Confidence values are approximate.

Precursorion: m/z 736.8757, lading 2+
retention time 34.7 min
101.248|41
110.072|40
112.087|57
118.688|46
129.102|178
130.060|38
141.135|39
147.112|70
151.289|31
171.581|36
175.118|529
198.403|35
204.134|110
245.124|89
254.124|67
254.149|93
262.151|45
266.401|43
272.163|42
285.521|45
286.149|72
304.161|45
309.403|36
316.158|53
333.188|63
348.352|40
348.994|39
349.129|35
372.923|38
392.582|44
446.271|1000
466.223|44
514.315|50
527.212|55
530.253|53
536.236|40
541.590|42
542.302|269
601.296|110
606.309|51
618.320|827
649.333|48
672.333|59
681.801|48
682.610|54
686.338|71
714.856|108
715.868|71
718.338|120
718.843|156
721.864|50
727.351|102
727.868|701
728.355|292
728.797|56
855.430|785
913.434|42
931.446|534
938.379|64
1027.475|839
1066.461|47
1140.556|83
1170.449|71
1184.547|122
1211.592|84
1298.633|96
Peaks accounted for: 112.087 imm(R-NH3), 175.118 y1, 245.124 y2-NH3, 254.149 b3-H2O, 262.151 y2, 272.163 b3, 316.158 y3-NH3, 333.188 y3, 446.271 y4, 466.223 y9++, 542.302 b6, 601.296 y12++, 606.309 b13++, 618.320 y6, 649.333 y13-NH3++, 727.868 parent-H2O++, 728.355 parent-NH3++, 855.430 b9, 913.434 y9-H2O, 931.446 y9, 1027.475 b11, 1140.556 b12, 1184.547 y12-NH3, 1211.592 b13, 1298.633 b14
Hits: {"ASLGGRPTDGDLASR": "99%"}
Formula: C59H101N21O23
Theoretical neutral mass: 1471.7379 Da
Explained intensity: 74%
Backbone bonds with an ion: 7 of 14
From protein: TPX2 C-terminal domain-containing protein (AXG93_517s1340, A0A176VI50)
Protein positions: 248-262
Measured neutral mass: 1471.737 Da
Order not fixed by the main ion series: A1-L3, G4-R6, P7-D9, G10-D11

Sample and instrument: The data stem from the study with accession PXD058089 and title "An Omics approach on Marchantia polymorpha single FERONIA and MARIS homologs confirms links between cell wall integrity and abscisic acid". Sample species: Marchantia polymorpha. Experimental condition: run type: fraction series; material: thallus with rhizoids; pooled conditions: Tak-1, Tak-2, Mpfer-1, Mpmri-1; extract: strong cation exchange fractionation; fraction: SCX fraction 7. Proteins were cut into peptides with trypsin. Acquisition details: instrument Q Exactive Plus, fragmentation HCD.